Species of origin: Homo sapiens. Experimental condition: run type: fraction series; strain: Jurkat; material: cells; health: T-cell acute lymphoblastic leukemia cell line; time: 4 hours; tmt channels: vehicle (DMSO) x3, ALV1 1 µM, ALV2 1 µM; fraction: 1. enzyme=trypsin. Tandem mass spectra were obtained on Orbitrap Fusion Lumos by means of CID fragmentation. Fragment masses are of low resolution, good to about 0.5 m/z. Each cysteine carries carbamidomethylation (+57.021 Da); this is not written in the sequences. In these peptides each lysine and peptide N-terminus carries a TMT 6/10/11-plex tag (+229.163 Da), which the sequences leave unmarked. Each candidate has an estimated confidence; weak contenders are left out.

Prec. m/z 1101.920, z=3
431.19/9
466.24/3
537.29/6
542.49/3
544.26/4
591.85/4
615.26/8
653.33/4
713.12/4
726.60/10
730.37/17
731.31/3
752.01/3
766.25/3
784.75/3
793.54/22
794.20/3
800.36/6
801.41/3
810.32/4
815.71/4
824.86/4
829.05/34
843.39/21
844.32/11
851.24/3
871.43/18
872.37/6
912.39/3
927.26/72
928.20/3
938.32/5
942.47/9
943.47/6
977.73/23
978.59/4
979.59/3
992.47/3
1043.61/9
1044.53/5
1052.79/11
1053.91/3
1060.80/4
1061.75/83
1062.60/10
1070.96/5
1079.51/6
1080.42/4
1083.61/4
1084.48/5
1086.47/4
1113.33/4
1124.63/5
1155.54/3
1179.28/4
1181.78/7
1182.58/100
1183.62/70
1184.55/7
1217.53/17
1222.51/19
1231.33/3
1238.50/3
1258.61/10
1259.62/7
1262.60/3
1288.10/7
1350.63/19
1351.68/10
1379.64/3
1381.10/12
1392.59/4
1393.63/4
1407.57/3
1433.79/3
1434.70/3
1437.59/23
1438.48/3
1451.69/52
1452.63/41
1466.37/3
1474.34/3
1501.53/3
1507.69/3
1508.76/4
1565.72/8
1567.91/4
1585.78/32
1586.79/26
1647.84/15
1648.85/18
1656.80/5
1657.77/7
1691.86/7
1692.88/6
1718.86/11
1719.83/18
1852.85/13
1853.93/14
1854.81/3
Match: VQPVM(+15.99)APDVPATPVAPTESQTVLDALQQR, very strong
Molecular formula: C141[13C]4H240N37[15N]O47S
Monoisotopic mass: 3302.7383 Da
Bonds covered: 18 of 28
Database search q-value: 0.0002
Protein match: Coiled-coil and C2 domain-containing protein 1B (CC2D1B, Q5T0F9)
Position in protein: 363-391
Taxon: Homo sapiens
Measured neutral mass: 3302.738 Da
Marked peaks: y3 = 431.19; b3-NH3 = 537.29; y4 = 544.26; y5 = 615.26; b4 = 653.33; b12^2 = 726.60; y6 = 730.37; y6 isotope = 731.31; y14^2 = 793.54; b5 = 800.36; b5 isotope = 801.41; y15^2 = 829.05; y7 = 843.39; y7 isotope = 844.32; b6 = 871.43; b6 isotope = 872.37; y17^2 = 927.26; y8 = 942.47; y8 isotope = 943.47; y18^2 = 977.73; y9 = 1043.61; y9 isotope = 1044.53; y20^2 = 1061.75; b8 = 1083.61; b9 = 1182.58; b9 isotope = 1183.62; y23^2 = 1217.53; y11 = 1258.61; y11 isotope = 1259.62; b10-NH3 = 1262.60; b11 = 1350.63; b11 isotope = 1351.68; b25^2 = 1381.10; b12-H2O = 1433.79; b12-NH3 = 1434.70; b26^2 = 1437.59; b12 = 1451.69; b12 isotope = 1452.63; b28^2 = 1565.72; y14 = 1585.78; y14 isotope = 1586.79; b14 = 1647.84; b14 isotope = 1648.85; y15 = 1656.80; b15 = 1718.86; y17 = 1852.85; y17 isotope = 1853.93